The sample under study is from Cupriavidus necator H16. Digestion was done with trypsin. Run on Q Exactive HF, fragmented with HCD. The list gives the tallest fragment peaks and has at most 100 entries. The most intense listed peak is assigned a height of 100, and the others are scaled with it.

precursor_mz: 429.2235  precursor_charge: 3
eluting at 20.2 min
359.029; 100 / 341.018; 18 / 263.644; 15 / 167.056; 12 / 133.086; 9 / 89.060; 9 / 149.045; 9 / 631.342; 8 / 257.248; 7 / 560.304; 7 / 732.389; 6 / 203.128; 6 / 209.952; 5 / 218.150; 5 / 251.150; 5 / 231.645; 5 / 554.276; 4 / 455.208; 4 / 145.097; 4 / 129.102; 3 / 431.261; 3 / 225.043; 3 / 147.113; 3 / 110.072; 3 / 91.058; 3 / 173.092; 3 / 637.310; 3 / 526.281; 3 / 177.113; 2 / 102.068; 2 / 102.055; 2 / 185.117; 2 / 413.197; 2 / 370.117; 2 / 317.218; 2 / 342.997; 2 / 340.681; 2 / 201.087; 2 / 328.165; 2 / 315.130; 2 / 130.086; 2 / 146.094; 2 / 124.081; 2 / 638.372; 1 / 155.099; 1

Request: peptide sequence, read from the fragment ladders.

The neutral mass calculated from the precursor m/z 429.2235 and charge 3+ is 1284.649 Da.

The y series goes from the C-terminus, and its starting value is water plus a proton (19.018):
y1 147.113: +128.095 = K
y2 218.150: +71.037 = A
y3 317.218: +99.068 = V
y4 431.261: +114.043 = N
y5 560.304: +129.043 = E
y6 631.342: +71.038 = A
y7 732.389: +101.047 = T
Mass difference, last y ion to MH+: 553.27 = a gap (residues unknown)

The b series is read from the N-terminus and starts from a proton (1.007):
b2 251.150: +250.143 = possibly H + L/I (order not shown)
b4 455.208: +204.058 = possibly G + M(+15.99) (order not shown)
b5 554.276: +99.068 = V

Together the steps give [250.143][204.058]VTAENVAK, with each open stretch written as its mass.

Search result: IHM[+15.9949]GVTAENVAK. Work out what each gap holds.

The gap of 250.143 is IH, calculated 250.143.
The gap of 204.058 is M[+15.9949]G, calculated 204.057.
Total: 1284.650 Da calculated, 1284.649 Da from the precursor.

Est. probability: 0.99
Annotation:
imm(E)	102.06
imm(H)	110.07
y_1-H2O+	129.10
y_1-NH3+	130.09
y_1+	147.11
y_2+	218.15
b_2+	251.15
y_3+	317.22
b_6++	328.17
y_4+	431.26
b_4+	455.21
a_5+	526.28
b_5+	554.28
y_5+	560.30
y_6+	631.34
b_6-H2O+	637.31
y_7+	732.39